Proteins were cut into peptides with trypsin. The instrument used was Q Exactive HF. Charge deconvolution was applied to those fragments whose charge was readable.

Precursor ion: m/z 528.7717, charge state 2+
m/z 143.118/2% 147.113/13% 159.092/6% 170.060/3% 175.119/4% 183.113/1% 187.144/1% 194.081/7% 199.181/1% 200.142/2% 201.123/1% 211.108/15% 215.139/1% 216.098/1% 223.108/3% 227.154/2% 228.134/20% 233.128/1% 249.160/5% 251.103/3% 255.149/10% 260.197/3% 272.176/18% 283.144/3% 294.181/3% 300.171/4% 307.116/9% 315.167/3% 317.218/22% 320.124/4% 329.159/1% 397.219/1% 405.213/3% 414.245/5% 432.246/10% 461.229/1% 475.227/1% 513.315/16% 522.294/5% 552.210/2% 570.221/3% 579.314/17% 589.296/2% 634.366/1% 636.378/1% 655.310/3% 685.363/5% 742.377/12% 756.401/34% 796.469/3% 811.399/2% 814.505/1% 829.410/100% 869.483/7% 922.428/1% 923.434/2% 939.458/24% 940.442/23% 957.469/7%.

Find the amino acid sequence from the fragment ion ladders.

Precursor record: m/z 528.7717 | charge 2+ | neutral mass 1055.529 Da.

y-ion series, C-terminus onward, starting at 19.018 (water plus a proton):
y1 147.113: +128.095 = K
y2 260.197: +113.084 = L/I
y3 317.218: +57.021 = G
y4 432.246: +115.028 = D
y5 579.314: +147.068 = F
y6 742.377: +163.063 = Y
y7 829.410: +87.033 = S
y8 957.469: +128.059 = Q
Intact peptide (MH+) less the final y ion: 99.07 = V

From a start of one proton (1.007), the b ions read from the N-terminal end:
b2 228.134: +227.127 = a gap consistent with A + R, or L/I + N, or Q + V
b3 315.167: +87.033 = S

VQSYFDGIK, calculated mass 1055.529 Da, is the peptide that was matched. Caveat: nothing in these steps tells L from I.

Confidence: 99%
Ions assigned: 147.113 [y1], 200.142 [a2], 211.108 [b2-NH3], 216.098 [int(QS)], 223.108 [int(SY-CO)], 228.134 [b2], 251.103 [int(SY)], 260.197 [y2], 315.167 [b3], 317.218 [y3], 320.124 [int(FDG)], 432.246 [y4], 579.314 [y5], 742.377 [y6], 811.399 [y7-H2O], 829.410 [y7], 939.458 [y8-H2O], 940.442 [y8-NH3], 957.469 [y8]